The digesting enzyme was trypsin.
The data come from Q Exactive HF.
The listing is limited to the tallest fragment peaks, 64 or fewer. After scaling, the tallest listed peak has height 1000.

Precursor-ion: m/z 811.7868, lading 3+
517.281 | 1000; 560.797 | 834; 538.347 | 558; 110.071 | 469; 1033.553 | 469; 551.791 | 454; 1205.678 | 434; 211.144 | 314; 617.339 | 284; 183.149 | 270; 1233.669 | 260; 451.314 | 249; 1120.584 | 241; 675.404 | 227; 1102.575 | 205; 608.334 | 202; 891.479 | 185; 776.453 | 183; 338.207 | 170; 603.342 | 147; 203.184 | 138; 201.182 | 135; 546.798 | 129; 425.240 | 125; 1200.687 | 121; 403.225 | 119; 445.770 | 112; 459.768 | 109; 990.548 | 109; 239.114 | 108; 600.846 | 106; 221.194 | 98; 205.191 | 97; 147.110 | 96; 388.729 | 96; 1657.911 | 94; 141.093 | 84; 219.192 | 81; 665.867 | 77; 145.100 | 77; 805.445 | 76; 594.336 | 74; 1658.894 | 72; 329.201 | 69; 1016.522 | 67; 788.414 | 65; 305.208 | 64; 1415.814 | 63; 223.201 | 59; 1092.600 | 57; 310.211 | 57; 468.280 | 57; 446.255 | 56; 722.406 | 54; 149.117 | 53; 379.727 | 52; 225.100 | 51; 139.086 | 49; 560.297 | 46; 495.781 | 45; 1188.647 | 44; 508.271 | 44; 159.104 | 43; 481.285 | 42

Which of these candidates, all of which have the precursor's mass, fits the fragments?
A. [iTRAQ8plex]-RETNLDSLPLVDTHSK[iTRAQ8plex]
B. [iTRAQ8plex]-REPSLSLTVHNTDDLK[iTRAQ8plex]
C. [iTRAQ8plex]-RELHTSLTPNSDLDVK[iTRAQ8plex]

Answer: A
Matched b and y ions stand at 23 for A, 1 for B and 1 for C.

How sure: high
Interpreted peaks: 451.314 [y1 +K[iTRAQ8plex]] | 538.347 [y2 +S] | 675.404 [y3 +H] | 338.207 [y3++] | 776.453 [y4 +T] | 388.729 [y4++] | 891.479 [y5 +D] | 990.548 [y6 +V] | 495.781 [y6++] | 1200.687 [y8 +PL] | 600.846 [y8++] | 805.445 [b4] | 403.225 [b4++] | 459.768 [b5++ +L] | 1033.553 [b6 +D] | 517.281 [b6++] | 1120.584 [b7 +S] | 560.797 [b7++] | 1233.669 [b8 +L] | 617.339 [b8++] | 665.867 [b9++ +P] | 722.406 [b10++ +L] | 1657.911 [b12 +VD] | 329.201 [y3-H2O++] | 379.727 [y4-H2O++] | 788.414 [b4-NH3] | 1016.522 [b6-NH3] | 508.271 [b6-H2O++] | 1102.575 [b7-H2O] | 551.791 [b7-H2O++] | 608.334 [b8-H2O++] | 1205.678 [a8] | 183.149 [int(LP-CO)] | 211.144 [int(LP)] | 239.114 [int(TH)] | 310.211 [int(PLV)] | 425.240 [int(PLVD)] | 110.071 [Imm-H]